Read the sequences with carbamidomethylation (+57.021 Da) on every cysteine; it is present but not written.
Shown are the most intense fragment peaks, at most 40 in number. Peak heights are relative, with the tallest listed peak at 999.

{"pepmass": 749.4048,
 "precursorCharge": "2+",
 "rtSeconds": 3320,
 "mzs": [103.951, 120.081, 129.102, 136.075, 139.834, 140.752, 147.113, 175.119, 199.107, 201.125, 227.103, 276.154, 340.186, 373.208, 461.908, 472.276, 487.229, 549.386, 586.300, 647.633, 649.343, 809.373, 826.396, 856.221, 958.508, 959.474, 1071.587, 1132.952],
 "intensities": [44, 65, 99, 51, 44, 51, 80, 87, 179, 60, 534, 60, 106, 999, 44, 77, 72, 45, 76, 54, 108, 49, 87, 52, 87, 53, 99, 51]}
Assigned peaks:
y1-H2O 129.102
y1 147.113
internal-PE-CO 199.107
b2 201.125
internal-PE 227.103
y2 276.154
internal-PEL 340.186
y3 373.208
y4 472.276
y11++ 649.343
y8 958.508
y9 1071.587
Top candidate: LSPELMNQLVPEK 0.99
Mods: none
Bonds covered: 7 of 12
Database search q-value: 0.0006
Source protein: Solute carrier family 22 member 13 (SLC22A13, Q9Y226)
Protein positions: 302-314
Observed mass: 1496.795 Da
Residues whose order the peaks leave open: L1-S2, P3-E4, M6-L9

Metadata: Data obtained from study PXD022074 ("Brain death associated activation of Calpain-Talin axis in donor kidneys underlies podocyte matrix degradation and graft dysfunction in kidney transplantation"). Sample: Homo sapiens. Sample details: run type: fraction series; material: kidney cortex biopsy, pooled; fraction: gel slice 10. The digesting enzyme was trypsin. Data acquired on Q Exactive HF.